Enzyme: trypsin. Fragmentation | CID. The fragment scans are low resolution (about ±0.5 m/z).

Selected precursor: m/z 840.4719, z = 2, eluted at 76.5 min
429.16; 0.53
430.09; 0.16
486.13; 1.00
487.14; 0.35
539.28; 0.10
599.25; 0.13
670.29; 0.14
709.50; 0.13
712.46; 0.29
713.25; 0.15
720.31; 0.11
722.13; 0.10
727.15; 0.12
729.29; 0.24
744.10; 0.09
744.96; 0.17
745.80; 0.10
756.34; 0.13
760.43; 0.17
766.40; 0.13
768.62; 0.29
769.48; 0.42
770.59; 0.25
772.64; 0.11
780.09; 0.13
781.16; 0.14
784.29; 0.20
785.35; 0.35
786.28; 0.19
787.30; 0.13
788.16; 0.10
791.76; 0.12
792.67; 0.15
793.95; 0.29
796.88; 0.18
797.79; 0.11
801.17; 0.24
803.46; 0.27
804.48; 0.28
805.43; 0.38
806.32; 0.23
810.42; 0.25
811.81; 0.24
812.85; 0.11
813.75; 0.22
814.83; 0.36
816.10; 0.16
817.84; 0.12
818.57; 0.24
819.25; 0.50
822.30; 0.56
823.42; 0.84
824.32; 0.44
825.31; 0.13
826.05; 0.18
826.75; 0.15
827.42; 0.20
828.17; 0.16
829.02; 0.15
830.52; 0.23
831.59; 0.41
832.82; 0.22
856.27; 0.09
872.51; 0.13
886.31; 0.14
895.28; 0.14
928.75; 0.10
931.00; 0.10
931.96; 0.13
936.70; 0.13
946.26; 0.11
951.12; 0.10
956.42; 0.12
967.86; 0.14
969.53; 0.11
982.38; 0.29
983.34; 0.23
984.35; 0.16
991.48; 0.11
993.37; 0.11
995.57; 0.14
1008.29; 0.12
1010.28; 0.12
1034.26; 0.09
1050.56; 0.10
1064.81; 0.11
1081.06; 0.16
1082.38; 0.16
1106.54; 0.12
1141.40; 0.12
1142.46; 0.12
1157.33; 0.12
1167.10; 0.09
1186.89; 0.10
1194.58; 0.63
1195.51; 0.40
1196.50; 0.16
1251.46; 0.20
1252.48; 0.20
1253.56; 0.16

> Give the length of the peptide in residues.
It has 18 residues.

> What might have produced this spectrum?
1. AAIAVLGDLADALGPNAK	near certain, 99%

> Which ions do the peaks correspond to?
  429.16 y4
  486.13 y5
  599.25 y6
  670.29 y7
  785.35 y8
  969.53 y10
  769.48 y16++
  805.43 y17++
  539.28 b6
  1194.58 b13
  831.59 precursor-H2O++
  430.09 y4 13C
  487.14 y5 13C
  786.28 y8 13C
  1195.51 b13 13C

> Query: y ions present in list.
y4, y5, y6, y7, y8, y10, y16 and y17.

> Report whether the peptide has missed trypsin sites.
No, none.

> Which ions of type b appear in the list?
b6 and b13.

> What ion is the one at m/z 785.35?
Peak at m/z 785.35, assigned y8: the last 8 residues (DALGPNAK), charge 1+.